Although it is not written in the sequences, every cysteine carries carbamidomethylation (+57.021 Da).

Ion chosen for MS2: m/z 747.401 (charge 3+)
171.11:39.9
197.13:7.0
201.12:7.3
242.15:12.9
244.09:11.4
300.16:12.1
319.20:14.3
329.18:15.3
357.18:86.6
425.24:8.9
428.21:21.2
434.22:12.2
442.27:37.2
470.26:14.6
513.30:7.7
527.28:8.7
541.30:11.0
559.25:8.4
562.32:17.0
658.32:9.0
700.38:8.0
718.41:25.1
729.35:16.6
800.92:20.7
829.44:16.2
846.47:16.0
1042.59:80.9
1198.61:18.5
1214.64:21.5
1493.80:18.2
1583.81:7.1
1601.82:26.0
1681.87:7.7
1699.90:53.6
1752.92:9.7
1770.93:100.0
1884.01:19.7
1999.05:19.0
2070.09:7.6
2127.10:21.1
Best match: LGADIAVNSGKGDPVQGVKDATK, very high, 99%
Elemental formula: C95H162N28O34
Theoretical neutral mass: 2239.1808 Da
Intensity explained: 86%
Bond coverage: 15 of 22
Protein's organism: Nitrososphaera viennensis
Neutral mass: 2239.181 Da
Interpreted peaks:
171.11	b_2+
197.13	int PV
242.15	b_3+
244.09	int GAD
300.16	int ADI
319.20	y_3+
329.18	a_4+
357.18	b_4+
434.22	y_4+
442.27	a_5+
470.26	b_5+
513.30	a_6+
541.30	b_6+
562.32	y_5+
700.38	y_14++
718.41	y_7+
800.92	y_16++
829.44	y_8-NH3+
846.47	y_8+
1042.59	y_10+
1198.61	b_13+
1214.64	y_12+
1583.81	y_16-NH3+
1681.87	y_17-H2O+
1699.90	y_17+
1752.92	y_18-H2O+
1770.93	y_18+
1884.01	y_19+
1999.05	y_20+
2070.09	y_21+
2127.10	y_22+

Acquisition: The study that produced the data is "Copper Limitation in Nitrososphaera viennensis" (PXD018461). Source organism: Nitrososphaera viennensis EN76. Sample conditions: strain: EN76; material: cells; treatment: copper limitation (TETA chelator); time: 13 days; extract: TRIzol protein extract. The peptides come from proteins digested with trypsin. The peptides were measured on Q Exactive Plus. Fragment m/z values are singly charged equivalents where a charge could be assigned, and as recorded otherwise.